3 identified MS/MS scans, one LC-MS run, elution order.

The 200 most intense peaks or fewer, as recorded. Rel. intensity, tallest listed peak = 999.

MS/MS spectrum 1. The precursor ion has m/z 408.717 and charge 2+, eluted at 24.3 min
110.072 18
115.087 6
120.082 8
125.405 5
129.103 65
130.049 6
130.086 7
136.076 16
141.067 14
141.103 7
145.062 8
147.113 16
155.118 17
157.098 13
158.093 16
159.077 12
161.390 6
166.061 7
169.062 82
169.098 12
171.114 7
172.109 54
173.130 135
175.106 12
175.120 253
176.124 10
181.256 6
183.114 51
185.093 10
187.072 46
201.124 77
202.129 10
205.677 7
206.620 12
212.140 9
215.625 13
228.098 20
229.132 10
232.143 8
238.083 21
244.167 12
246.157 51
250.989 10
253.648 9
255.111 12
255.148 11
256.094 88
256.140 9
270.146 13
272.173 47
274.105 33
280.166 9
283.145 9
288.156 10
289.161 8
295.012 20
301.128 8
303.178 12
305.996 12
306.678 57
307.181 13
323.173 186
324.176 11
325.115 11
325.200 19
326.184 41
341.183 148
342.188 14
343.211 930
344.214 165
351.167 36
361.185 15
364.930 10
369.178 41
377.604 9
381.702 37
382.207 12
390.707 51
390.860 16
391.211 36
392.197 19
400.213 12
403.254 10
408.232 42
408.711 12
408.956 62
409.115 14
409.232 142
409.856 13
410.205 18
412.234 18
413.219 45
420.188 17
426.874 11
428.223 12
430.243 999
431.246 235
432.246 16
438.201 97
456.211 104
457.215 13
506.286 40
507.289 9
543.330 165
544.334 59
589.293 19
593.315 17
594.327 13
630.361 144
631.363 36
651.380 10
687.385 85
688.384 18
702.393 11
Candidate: EGSLSPAR
Match probability: 99%
Next best: none close
Modifications: none
Calculated monoisotopic mass: 815.4137 Da
Bonds covered: 7 of 7
Neutral mass: 815.419 Da
Order taken from the database: none
Fragment assignments: y4 at 430.243, y3 at 343.211, y1 at 175.120, y4 13C at 431.246, y5 at 543.330, y3 13C at 344.214, y6 at 630.361, internal SL-CO at 173.130, b5-H2O at 456.211, b3-H2O at 256.094, y7 at 687.385, b2-H2O at 169.062, internal SL at 201.124, y5 13C at 544.334, y6-H2O^2+ at 306.678, y2 at 246.157, internal SL-H2O at 183.114, b2 at 187.072, y4-NH3 at 413.219, b4-H2O at 369.178, y3-NH3 at 326.184, y6 13C at 631.363, b3 at 274.105, y3-H2O at 325.200, y7 13C at 688.384, y4-H2O at 412.234, y4 13C2 at 432.246, y1-NH3 at 158.093, y6-H2O^2+ 13C at 307.181, b5-H2O 13C at 457.215, internal SP-CO at 157.098, internal SLS-H2O at 270.146, y4^2+ at 215.625, a2 at 159.077, internal PA at 169.098, y4-H2O^2+ at 206.620, y1 13C at 176.124, y2-NH3 at 229.132, internal SLS at 288.156, internal SP at 185.093, internal SL 13C at 202.129, internal GS at 145.062, internal PA-CO at 141.103

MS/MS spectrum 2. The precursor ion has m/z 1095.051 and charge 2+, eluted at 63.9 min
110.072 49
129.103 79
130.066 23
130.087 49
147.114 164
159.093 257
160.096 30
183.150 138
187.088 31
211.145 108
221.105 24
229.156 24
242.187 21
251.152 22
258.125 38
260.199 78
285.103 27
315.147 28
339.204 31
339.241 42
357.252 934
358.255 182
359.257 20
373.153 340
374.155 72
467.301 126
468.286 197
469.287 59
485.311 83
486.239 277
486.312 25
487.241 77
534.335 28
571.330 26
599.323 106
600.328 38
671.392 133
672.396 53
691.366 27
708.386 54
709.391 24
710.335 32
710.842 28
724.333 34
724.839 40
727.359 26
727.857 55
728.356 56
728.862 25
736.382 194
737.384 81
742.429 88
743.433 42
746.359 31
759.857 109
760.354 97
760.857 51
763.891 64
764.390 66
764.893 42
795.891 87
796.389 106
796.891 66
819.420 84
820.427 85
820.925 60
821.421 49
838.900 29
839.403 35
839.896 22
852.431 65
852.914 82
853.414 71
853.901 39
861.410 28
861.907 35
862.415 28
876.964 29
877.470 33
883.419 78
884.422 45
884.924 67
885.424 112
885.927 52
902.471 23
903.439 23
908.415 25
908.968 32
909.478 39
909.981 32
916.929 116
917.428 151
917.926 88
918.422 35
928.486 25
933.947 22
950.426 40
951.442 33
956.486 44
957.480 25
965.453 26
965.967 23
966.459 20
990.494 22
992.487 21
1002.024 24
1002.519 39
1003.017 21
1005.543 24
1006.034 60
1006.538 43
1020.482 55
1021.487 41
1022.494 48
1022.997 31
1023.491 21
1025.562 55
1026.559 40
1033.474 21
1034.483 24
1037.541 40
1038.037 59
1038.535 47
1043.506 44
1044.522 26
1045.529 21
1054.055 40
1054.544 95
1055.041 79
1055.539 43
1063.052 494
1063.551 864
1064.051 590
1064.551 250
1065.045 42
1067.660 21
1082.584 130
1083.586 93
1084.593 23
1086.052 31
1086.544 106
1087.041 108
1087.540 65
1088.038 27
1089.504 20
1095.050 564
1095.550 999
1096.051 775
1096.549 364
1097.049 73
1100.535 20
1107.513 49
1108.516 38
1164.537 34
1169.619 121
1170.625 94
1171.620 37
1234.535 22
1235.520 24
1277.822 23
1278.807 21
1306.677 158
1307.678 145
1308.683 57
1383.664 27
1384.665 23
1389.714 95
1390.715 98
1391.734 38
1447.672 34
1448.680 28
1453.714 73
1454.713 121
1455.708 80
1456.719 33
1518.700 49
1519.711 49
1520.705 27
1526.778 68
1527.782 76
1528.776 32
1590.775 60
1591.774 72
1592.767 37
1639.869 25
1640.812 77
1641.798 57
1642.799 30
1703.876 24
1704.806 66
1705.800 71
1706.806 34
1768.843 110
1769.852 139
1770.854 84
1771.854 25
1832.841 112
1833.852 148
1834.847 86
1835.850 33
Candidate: DAWLLHM(ox)HSGPWAWQPLK
Match probability: 99%
Next best: none close
Modifications: oxidation on M7
Calculated monoisotopic mass: 2188.0677 Da
Bonds covered: 16 of 17
Neutral mass: 2188.087 Da
Order taken from the database: P11-W12
Fragment assignments: precursor^2+ 13C at 1095.550, y3 at 357.252, precursor-CH4SO^2+ 13C at 1063.551, precursor^2+ 13C2 at 1096.051, precursor-CH4SO^2+ 13C2 at 1064.051, precursor^2+ at 1095.050, precursor-CH4SO^2+ at 1063.052, precursor^2+ 13C3 at 1096.549, b3 at 373.153, b4 at 486.239, imm W at 159.093, precursor-CH4SO^2+ 13C3 at 1064.551, y4-NH3 at 468.286, b6 at 736.382, y3 13C at 358.255, y1 at 147.114, y11 at 1306.677, b15^2+ 13C at 917.428, b15 13C at 1833.852, y11 13C at 1307.678, b15-CH4SO 13C at 1769.852, internal PL-CO at 183.150, y5 at 671.392, y9 at 1082.584, y4-H2O at 467.301, y10 at 1169.619, b13-CH4SO at 1454.713, b15^2+ at 916.929, b15 at 1832.841, b15-CH4SO at 1768.843, b13^2+ at 759.857, internal PL at 211.145, precursor-NH3^2+ 13C at 1087.041, precursor-NH3^2+ at 1086.544, y13^2+ 13C at 796.389, b5 at 599.323, y12-CH4SO 13C at 1390.715, b13^2+ 13C at 760.354, y12-CH4SO at 1389.714, y10 13C at 1170.625, y9 13C at 1083.586, y6 at 742.429, b15^2+ 13C2 at 917.926, y13^2+ at 795.891, b15 13C2 at 1834.847, b7-CH4SO 13C at 820.427, b7-CH4SO at 819.420, b15-CH4SO 13C2 at 1770.854, y4 at 485.311, b6 13C at 737.384, b13-CH4SO 13C at 1455.708, y1-H2O at 129.103, b7 at 883.419, y2 at 260.199, b4 13C at 487.241, y13-CH4SO 13C at 1527.782, y12 at 1453.714, y13 13C at 1591.774, b3 13C at 374.155, y13-CH4SO at 1526.778, y13^2+ 13C2 at 796.891, y13-CH4SO^2+ 13C at 764.390, y14^2+ at 852.431, precursor-NH3^2+ 13C2 at 1087.540, y13-CH4SO^2+ at 763.891, y13 at 1590.775, y17^2+ 13C at 1038.037, y4-NH3 13C at 469.287, y11 13C2 at 1308.683, y8 at 1025.562, b8 at 1020.482, a6 at 708.386, y5 13C at 672.396, b13^2+ 13C2 at 760.857, b13 at 1518.700, b9 at 1107.513, imm H at 110.072, y1-NH3 at 130.087, b13 13C at 1519.711, b8 13C2 at 1022.494, y17^2+ 13C2 at 1038.535, b7 13C at 884.422, b8-CH4SO at 956.486, b9-CH4SO at 1043.506, y3-H2O at 339.241, y6 13C at 743.433, y13-CH4SO^2+ 13C2 at 764.893, b8 13C at 1021.487, y17^2+ at 1037.541, b12^2+ 13C at 724.839, y8 13C at 1026.559, y16^2+ 13C at 1002.519, b9 13C at 1108.516, b5 13C at 600.328, internal AW at 258.125, y10 13C2 at 1171.620, y13 13C2 at 1592.767, b15^2+ 13C3 at 918.422, b12^2+ at 724.333, b12 at 1447.672, b10 at 1164.537, b13-CH4SO 13C2 at 1456.719, b15 13C3 at 1835.850, y15^2+ at 908.968, y13-CH4SO 13C2 at 1528.776, internal QPL at 339.204, precursor-H2O^2+ at 1086.052, imm W 13C at 160.096, internal WQ at 315.147, b12 13C at 1448.680, b13 13C2 at 1520.705, internal HM(ox) at 285.103, b12-CH4SO at 1383.664, precursor-NH3^2+ 13C3 at 1088.038, y12^2+ at 727.359, a5 at 571.330, b16^2+ at 965.453, b15-NH3^2+ at 908.415, y4 13C at 486.312, y14-CH4SO at 1639.869, b15-CH4SO 13C3 at 1771.854, y16^2+ at 1002.024, a6 13C at 709.391, b12-CH4SO 13C at 1384.665, y9 13C2 at 1084.593, internal LH at 251.152, y2-H2O at 242.187, b8 13C3 at 1023.491, a8 at 992.487, y16^2+ 13C2 at 1003.017, b10-CH4SO at 1100.535, y3 13C2 at 359.257, b9-H2O at 1089.504

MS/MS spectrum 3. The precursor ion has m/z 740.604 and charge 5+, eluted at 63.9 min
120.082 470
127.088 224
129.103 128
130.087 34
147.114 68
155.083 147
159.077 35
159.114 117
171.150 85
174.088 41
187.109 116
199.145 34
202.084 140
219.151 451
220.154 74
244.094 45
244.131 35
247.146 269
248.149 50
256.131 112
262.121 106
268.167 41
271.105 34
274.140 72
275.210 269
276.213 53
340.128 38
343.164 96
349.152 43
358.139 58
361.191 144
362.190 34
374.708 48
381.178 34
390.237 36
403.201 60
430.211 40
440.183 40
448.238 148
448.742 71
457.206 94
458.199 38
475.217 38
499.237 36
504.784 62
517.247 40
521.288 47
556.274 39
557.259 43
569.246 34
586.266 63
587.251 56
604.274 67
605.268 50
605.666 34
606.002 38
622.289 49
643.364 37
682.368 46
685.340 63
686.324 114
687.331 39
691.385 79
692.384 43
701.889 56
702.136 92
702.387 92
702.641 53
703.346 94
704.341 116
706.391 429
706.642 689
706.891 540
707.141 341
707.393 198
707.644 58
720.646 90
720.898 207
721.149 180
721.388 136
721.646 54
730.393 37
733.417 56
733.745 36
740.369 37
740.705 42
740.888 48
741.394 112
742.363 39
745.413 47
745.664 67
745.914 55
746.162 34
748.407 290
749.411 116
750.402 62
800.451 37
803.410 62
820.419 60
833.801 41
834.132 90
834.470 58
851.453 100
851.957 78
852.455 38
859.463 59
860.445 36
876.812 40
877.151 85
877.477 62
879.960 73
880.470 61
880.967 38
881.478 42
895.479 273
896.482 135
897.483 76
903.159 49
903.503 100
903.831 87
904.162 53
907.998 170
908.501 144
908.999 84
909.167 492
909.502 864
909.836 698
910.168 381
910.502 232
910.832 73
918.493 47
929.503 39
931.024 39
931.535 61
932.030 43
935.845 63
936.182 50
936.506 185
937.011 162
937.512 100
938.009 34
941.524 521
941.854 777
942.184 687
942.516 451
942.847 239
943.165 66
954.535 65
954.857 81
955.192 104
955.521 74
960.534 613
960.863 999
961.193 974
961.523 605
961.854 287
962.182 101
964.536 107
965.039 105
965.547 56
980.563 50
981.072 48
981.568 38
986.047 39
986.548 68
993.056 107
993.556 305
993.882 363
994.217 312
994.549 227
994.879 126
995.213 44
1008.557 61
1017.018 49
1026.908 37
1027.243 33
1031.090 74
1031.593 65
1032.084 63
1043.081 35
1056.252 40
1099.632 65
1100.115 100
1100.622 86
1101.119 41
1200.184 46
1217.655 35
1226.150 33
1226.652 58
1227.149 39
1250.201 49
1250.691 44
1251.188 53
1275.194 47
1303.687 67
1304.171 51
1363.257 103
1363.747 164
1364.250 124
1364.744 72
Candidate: VFNSSSVVGPPETSLHTVVQGRGELIIFGGLMDKK
Match probability: 99%
Next best: none close
Modifications: none
Calculated monoisotopic mass: 3697.9502 Da
Bonds covered: 21 of 34
Neutral mass: 3697.984 Da
Order taken from the database: V1-F2, T13-L15, V19-I26, G30-L31
Fragment assignments: y27^3+ 13C at 960.863, y27^3+ 13C2 at 961.193, y25^3+ 13C at 909.502, y26^3+ 13C at 941.854, y25^3+ 13C2 at 909.836, y26^3+ 13C2 at 942.184, y27^3+ at 960.534, y27^3+ 13C3 at 961.523, y26^3+ at 941.524, y25^3+ at 909.167, imm F at 120.082, a2 at 219.151, y26^3+ 13C3 at 942.516, y25^3+ 13C3 at 910.168, y28^3+ 13C at 993.882, y28^3+ 13C2 at 994.217, y28^3+ at 993.556, y7 at 748.407, y8 at 895.479, b2 at 247.146, y2 at 275.210, y28^3+ 13C3 at 994.549, internal GP-CO at 127.088, y25^2+ 13C at 1363.747, y8^2+ at 448.238, internal GP at 155.083, b3 at 361.191, internal NS at 202.084, y8 13C at 896.482, y1-H2O at 129.103, y25^2+ 13C2 at 1364.250, y3-NH3^2+ at 187.109, y7 13C at 749.411, b7-NH3 at 704.341, internal SSV-H2O at 256.131, internal FN at 262.121, y25^2+ at 1363.257, b7-H2O at 703.346, y13-NH3^2+ at 702.387, y23^3+ 13C at 834.132, internal VV-CO at 171.150, y24^3+ 13C at 877.151, y6 at 691.385, y8 13C2 at 897.483, y19^2+ at 1031.090, a2 13C at 220.154, internal SSV at 274.140, y25^2+ 13C3 at 1364.744, y8^2+ 13C at 448.742, y1 at 147.114, b6-H2O at 604.274, y19^2+ 13C at 1031.593, y20^2+ at 1099.632, b8-NH3 at 803.410, y9^2+ at 504.784, y9 at 1008.557, b8 at 820.419, y23^3+ 13C2 at 834.470, y13-H2O^2+ at 701.889, y20^3+ at 733.417, y2 13C at 276.213, y18^2+ at 980.563, b6-NH3 at 605.268, b2 13C at 248.149, b6 at 622.289, y23^2+ at 1250.201, y7^2+ at 374.708, y18^2+ 13C at 981.072, y4 at 521.288, internal FNS at 349.152, y6 13C at 692.384, y23^3+ at 833.801, internal NS-CO at 174.088, b5-H2O at 517.247, y24^3+ at 876.812, b4-H2O at 430.211, y17^2+ at 931.024, y18^2+ 13C2 at 981.568, y7-H2O at 730.393, y20^3+ 13C at 733.745, y3 at 390.237, internal DK at 244.131, internal VV at 199.145, y1-NH3 at 130.087, b3 13C at 362.190, internal GPPE at 381.178

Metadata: Organism: Homo sapiens. The proteins had been digested by trypsin. Fragment ions were generated by HCD.